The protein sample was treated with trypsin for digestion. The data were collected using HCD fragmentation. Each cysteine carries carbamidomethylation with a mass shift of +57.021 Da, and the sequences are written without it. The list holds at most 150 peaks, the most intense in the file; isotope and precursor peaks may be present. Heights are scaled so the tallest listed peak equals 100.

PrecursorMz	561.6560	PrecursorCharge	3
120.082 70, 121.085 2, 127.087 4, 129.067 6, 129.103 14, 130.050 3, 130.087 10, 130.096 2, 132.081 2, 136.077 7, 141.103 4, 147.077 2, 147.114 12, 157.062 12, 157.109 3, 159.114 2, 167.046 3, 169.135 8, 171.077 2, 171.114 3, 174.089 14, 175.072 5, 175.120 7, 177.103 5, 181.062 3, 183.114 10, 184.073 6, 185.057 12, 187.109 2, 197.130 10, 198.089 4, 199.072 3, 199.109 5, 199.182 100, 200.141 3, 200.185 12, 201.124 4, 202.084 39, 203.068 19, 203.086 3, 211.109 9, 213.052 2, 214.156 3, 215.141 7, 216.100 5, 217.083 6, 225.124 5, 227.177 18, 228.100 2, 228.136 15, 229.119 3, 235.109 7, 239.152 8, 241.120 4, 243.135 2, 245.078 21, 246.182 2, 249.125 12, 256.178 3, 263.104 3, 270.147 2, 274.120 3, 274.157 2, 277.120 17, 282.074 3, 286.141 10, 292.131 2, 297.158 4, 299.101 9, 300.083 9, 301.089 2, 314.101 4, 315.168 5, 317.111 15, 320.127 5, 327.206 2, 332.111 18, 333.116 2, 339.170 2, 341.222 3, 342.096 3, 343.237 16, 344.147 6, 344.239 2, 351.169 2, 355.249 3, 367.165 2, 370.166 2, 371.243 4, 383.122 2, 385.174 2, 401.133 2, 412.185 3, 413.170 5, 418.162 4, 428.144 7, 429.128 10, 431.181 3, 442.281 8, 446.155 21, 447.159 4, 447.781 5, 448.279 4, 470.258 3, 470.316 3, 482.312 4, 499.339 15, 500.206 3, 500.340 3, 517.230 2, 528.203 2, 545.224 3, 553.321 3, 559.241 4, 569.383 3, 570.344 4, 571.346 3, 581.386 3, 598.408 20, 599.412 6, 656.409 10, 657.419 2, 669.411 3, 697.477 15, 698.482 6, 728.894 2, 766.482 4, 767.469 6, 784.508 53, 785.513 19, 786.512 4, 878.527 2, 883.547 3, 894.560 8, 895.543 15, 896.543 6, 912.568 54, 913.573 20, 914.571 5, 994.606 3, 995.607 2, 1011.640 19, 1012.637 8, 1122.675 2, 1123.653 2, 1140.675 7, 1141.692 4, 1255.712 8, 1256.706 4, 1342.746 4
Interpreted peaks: 147.11: y1+; 246.18: y2+; 343.24: y3+; 499.34: y4+; 598.41: y5+; 697.48: y6+; 784.51: y7+; 912.57: y8+; 1011.64: y9+; 1140.68: y10+; 1255.71: y11+; 1342.75: y12+; 728.89: y13++; 227.18: b2+; 341.22: b3+; 129.10: y1-H2O+; 130.09: y1-NH3+; 482.31: y4-NH3+; 581.39: y5-NH3+; 894.56: y8-H2O+; 895.54: y8-NH3+; 447.78: y8-H2O++; 994.61: y9-NH3+; 1122.68: y10-H2O+; 1123.65: y10-NH3+; 199.18: a2+; 297.16: internal INS-H2O; 299.10: internal NSD-H2O; 314.10: internal SDE-H2O; 315.17: internal INS; 317.11: internal NSD; 332.11: internal SDE; 344.15: internal DEV; 355.25: internal VVR; 431.18: internal SDEV; 442.28: internal SVVR; 446.16: internal NSDE; 200.19: a2+ isotope; 333.12: internal SDE isotope; 344.24: y3+ isotope; 447.16: internal NSDE isotope; 448.28: y8-H2O++ isotope; 500.34: y4+ isotope; 599.41: y5+ isotope; 698.48: y6+ isotope; 785.51: y7+ isotope; 786.51: y7+ 2nd isotope; 896.54: y8-NH3+ isotope; 913.57: y8+ isotope; 914.57: y8+ 2nd isotope; 995.61: y9-NH3+ isotope; 1012.64: y9+ isotope; 1256.71: y11+ isotope
First choice: IINSDEVQSVVRPVK (prob. 90%)
Chemical formula: C73H127N21O24
Precursor mass error: +5.9 ppm
Explained intensity: 52%